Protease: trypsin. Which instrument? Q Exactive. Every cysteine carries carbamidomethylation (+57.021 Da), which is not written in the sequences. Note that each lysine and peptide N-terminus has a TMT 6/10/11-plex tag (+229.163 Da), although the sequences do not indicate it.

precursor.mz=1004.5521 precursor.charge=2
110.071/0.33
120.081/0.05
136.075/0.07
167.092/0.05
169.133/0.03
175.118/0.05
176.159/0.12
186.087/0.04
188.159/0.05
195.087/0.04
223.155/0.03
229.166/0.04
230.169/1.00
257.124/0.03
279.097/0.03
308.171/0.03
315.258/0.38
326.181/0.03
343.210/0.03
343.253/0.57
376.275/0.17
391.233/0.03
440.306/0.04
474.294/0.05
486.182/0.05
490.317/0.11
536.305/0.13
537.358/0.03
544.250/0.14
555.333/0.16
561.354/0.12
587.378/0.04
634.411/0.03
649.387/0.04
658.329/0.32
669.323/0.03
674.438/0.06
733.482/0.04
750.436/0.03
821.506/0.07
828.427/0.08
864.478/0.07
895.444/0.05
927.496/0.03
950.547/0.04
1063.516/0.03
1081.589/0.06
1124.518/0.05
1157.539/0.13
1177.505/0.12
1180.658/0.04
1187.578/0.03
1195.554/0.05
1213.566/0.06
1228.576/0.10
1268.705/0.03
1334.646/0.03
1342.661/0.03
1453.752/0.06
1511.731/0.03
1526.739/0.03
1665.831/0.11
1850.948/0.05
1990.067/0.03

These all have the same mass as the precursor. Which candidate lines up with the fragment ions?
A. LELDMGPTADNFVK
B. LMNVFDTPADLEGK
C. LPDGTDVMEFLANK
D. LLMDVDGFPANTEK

C = LPDGTDVMEFLANK. Count the b and y ions that match: 3 for A, 4 for B, 17 for C and 4 for D.

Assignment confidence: probable
Matched peaks:
230.17 → cleaved tag
343.25 → b1
315.26 → a1
376.28 → y1
555.33 → b3
561.35 → y3
1665.83 → y13
490.32 → y2
828.43 → b6
821.51 → y5
674.44 → y4
1081.59 → y7
1453.75 → y11
120.08 → immonium F
486.18 → internal-PDGTD
950.55 → y6
1180.66 → y8
440.31 → b2
1187.58 → b9
927.50 → b7
1334.65 → b10